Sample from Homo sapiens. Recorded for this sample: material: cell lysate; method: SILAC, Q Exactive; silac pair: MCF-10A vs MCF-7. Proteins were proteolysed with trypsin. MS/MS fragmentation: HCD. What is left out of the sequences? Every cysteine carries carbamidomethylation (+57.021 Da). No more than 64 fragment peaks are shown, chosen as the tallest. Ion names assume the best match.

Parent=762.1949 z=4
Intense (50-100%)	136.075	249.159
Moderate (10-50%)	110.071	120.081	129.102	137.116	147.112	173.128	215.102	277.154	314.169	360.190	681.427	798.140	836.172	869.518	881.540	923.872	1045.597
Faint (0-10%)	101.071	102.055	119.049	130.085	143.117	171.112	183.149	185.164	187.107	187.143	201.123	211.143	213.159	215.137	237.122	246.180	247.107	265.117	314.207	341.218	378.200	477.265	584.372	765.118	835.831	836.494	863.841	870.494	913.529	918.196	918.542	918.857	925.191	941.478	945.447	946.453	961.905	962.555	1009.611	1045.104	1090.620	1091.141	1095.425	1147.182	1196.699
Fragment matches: 147.112: y(1) +K, 246.180: y(2) +V, 584.372: y(6), 681.427: y(7) +P, 341.218: y(7)++, 881.540: y(9) +SL, 918.542: y(17)++, 1147.182: y(21)++, 765.118: y(21)+++, 1196.699: y(22)++ +V, 798.140: y(22)+++, 835.831: y(23)+++ +L, 869.518: y(24)+++ +T, 923.872: y(25)+++ +Y, 277.154: b(2) +YL, 129.102: y(1)-H2O, 130.085: y(1)-NH3, 249.159: a(2), 143.117: int. GL-CO, 171.112: int. GL, 173.128: int. SL-CO, 183.149: int. LP-CO, 185.164: int. LV-CO, 187.143: int. TL-CO, 201.123: int. SL, 211.143: int. LP, 213.159: int. LV, 215.137: int. TL, 237.122: int. YT-CO, 247.107: int. YT-H2O, 265.117: int. YT, 314.207: int. TLV, 360.190: int. LYT-H2O, 378.200: int. LYT, 477.265: int. YTLV, 101.071: immonium Q, 102.055: immonium E, 136.075: immonium Y, 836.172: y(23)+++ isotope
Rank 1: YLYTLVITDKEKAEKLKQSLPPGLAVK 99%
Molecular formula: C142H237N33O40 | Calculated mass: 3044.7526 Da | Error: -0.7 ppm | Explained intensity: 74% | Cleavages seen: 11 of 26 | Protein's organism: Homo sapiens